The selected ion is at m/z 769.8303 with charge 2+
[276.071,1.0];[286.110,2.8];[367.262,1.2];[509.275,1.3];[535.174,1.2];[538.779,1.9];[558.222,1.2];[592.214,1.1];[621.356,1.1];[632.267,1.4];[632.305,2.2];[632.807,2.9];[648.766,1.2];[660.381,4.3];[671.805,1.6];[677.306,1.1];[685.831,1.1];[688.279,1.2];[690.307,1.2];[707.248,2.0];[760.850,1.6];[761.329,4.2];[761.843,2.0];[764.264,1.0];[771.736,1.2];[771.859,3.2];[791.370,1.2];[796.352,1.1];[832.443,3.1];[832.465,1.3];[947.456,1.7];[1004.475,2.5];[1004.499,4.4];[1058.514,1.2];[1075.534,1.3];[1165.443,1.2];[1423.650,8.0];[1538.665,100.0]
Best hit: DC(cam)TSAGN(deam)GDQRGATK
Probability: 99%
Alternatives: none
Chemical formula: C57H95N21O27S | Theoretical neutral mass: 1537.6427 Da | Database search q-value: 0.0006 | Neutral mass: 1537.646 Da
What each peak is:
- parent, 1538.665
- y14, 1423.650
- y6, 660.381
- parent-NH3++, 761.329
- y8, 832.443
- y13++ isotope, 632.807
- y10, 1004.475
- y13++, 632.305
- b7, 707.248
- y9, 947.456
- y11, 1075.534
- b5, 535.174
- b14-NH3++, 688.279
- y11-NH3, 1058.514
- b6, 592.214
- b2, 276.071
- b8, 764.264

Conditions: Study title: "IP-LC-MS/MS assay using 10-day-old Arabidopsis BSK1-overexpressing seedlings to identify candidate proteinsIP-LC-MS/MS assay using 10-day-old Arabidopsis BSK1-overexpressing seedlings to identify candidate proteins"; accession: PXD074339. organism=Arabidopsis thaliana. Peptides were produced with trypsin as the protease. Acquisition: CID on timsTOF Pro.